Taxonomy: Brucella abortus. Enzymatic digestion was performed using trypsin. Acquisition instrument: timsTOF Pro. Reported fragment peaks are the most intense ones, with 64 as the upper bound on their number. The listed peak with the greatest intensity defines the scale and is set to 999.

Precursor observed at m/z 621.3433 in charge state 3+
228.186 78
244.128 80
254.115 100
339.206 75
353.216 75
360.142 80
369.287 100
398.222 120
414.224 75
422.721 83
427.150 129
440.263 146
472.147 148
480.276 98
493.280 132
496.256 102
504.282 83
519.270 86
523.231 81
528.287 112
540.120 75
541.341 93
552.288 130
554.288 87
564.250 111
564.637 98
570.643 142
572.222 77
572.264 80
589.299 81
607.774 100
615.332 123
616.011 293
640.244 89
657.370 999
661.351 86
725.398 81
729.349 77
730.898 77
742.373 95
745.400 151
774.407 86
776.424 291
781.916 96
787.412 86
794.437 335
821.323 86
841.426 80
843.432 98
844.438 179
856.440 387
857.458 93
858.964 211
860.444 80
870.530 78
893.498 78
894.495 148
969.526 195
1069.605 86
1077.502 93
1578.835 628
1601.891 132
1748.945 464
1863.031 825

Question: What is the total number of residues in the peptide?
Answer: Its length is 16 residues.

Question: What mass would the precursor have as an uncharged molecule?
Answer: First m/z − 1.00728, then × 3: 1861.008 Da.

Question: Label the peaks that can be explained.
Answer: {"657.370": "y5", "794.437": "y6 +H", "893.498": "y7 +V", "661.351": "y11++", "1578.835": "y13 +KE", "1748.945": "y15 +GL", "541.341": "b5", "856.440": "b8 +DEA", "969.526": "b9 +I", "1601.891": "b14", "244.128": "y2-NH3", "615.332": "precursor-H2O+++"}

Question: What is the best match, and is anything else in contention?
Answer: LGLKEDEAIVHPWINK (confidence 0.99)

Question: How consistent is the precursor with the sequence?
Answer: The theoretical value, m/z 621.3439, yields a relative error of -0.9 ppm.

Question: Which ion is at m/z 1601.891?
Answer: You are looking at b14 at m/z 1601.891, which corresponds to the first 14 residues (LGLKEDEAIVHPWI), charge 1+.

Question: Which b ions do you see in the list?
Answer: b5, b8, b9 and b14.